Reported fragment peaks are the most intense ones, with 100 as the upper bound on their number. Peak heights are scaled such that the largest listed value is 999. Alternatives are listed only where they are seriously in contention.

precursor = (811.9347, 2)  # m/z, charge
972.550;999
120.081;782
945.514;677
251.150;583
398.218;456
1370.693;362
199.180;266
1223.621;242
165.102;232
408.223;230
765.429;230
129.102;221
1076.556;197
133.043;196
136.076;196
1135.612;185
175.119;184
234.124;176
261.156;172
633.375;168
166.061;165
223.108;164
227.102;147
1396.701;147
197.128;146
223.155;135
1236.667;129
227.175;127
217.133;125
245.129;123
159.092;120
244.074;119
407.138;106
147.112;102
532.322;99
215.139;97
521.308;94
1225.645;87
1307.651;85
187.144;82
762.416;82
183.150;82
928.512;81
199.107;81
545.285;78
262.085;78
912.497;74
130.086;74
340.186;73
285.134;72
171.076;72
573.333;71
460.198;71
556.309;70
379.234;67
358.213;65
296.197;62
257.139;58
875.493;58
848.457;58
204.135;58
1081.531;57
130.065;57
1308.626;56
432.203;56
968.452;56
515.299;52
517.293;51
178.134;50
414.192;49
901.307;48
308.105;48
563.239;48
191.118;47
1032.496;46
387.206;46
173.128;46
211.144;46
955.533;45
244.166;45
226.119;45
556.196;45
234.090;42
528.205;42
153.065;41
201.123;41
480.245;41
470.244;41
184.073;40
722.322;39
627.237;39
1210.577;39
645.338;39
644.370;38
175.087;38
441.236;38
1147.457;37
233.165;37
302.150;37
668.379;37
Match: LIC[+57.0215]TYPLETPFLR
Confidence in the match: 99%
Theoretical neutral mass: 1621.8538 Da
Precursor mass error: +0.6 ppm
Matched intensity: 32%
Backbone bonds with an ion: 9 of 12
What each peak is: 972.55 = y8; 120.08 = immonium F; 199.18 = a2; 133.04 = immonium C(cam); 136.08 = immonium Y; 1135.61 = y9; 175.12 = y1; 633.38 = y5; 1396.70 = y11; 1236.67 = y10; 227.18 = b2; 532.32 = y4; 762.42 = y6; 340.19 = int PLE; 358.21 = int PFL; 875.49 = y7; 515.30 = y4-NH3; 387.21 = b3; 955.53 = y8-NH3; 470.24 = b4-H2O; 441.24 = int PLET

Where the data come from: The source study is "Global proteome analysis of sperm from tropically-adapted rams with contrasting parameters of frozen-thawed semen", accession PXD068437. Sample from Ovis aries. Experimental condition: strain: hair sheep. Digest: trypsin. Spectrometer: Q Exactive Plus.